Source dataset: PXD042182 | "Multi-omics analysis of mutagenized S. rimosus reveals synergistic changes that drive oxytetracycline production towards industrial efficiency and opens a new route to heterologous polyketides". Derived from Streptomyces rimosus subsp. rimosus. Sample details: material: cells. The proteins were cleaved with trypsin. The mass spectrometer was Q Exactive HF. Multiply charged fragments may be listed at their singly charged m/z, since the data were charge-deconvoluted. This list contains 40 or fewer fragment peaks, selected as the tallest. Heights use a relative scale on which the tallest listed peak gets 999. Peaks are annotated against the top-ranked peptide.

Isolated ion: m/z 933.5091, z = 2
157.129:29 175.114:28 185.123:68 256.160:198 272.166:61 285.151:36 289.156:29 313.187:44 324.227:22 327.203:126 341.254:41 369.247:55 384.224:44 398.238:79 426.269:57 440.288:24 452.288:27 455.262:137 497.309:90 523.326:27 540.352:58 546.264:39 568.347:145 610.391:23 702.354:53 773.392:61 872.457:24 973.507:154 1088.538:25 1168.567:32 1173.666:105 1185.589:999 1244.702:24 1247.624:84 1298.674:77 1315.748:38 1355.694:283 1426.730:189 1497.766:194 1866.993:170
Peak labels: 546.264 y_4+, 702.354 y_6+, 773.392 y_7+, 872.457 y_8+, 973.507 y_9+, 1088.538 y_10+, 1185.589 y_11+, 1298.674 y_12+, 1355.694 y_13+, 1426.730 y_14+, 1497.766 y_15+, 369.247 b_4+, 440.288 b_5+, 568.347 b_7+, 1168.567 y_11-NH3+, 341.254 a_4+, 540.352 a_7+, 313.187 internal-IAAG, 327.203 internal-AAIA
Sequence: IAAIAAGLPDTVAGVQENR
Match probability: 99%
PTMs: none | Elemental formula: C80H136N24O27 | Calculated monoisotopic mass: 1865.0007 Da | Precursor error: +1.6 ppm | Intensity explained: 66% | Bond coverage: 11 of 18 | Source protein: Acyltransferase (fadA1, A0ABY3YUS3) | Location: 73-91 | Organism: Streptomyces rimosus